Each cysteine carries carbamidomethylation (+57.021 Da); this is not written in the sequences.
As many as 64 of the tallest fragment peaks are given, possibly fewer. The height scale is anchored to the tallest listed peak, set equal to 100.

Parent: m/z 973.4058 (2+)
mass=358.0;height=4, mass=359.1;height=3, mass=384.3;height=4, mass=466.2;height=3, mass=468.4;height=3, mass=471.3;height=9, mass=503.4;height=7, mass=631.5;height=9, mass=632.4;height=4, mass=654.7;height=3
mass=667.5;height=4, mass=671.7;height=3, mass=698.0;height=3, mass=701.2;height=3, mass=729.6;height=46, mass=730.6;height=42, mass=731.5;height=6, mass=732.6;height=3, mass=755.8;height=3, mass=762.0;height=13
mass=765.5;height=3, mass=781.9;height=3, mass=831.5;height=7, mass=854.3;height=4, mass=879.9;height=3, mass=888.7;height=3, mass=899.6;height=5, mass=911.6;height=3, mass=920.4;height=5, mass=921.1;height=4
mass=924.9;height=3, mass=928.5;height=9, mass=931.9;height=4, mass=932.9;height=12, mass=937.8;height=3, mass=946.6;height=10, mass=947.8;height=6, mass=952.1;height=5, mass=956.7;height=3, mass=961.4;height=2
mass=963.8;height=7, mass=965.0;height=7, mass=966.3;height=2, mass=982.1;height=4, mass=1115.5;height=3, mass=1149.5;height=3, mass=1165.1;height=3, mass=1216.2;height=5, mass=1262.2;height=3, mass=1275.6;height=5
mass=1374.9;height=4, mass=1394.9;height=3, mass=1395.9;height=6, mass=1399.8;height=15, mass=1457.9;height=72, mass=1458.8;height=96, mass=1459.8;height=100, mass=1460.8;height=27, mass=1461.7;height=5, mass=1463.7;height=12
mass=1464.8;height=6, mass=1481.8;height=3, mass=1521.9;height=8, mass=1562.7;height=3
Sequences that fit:
#1 GINVVGMCCTGNEM(+15.99)TMR	60%
#2 GINVVGMCCTGNEMTM(+15.99)R	30%
The site of the modification is ambiguous.
Measured neutral mass: 1944.797 Da
Peaks accounted for, taking the likeliest candidate:
1463.7  y12
1464.8  y12 M+1
1275.6  y10
854.3  y7
384.3  b4
1562.7  y13
1115.5  y9
466.2  b5-NH3
781.9  y13(2+)
1149.5  b11

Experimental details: The sample derives from Eubacterium limosum. Digestion protease: trypsin. Acquisition instrument: Orbitrap Fusion. Fragment tolerance: 0.5 m/z.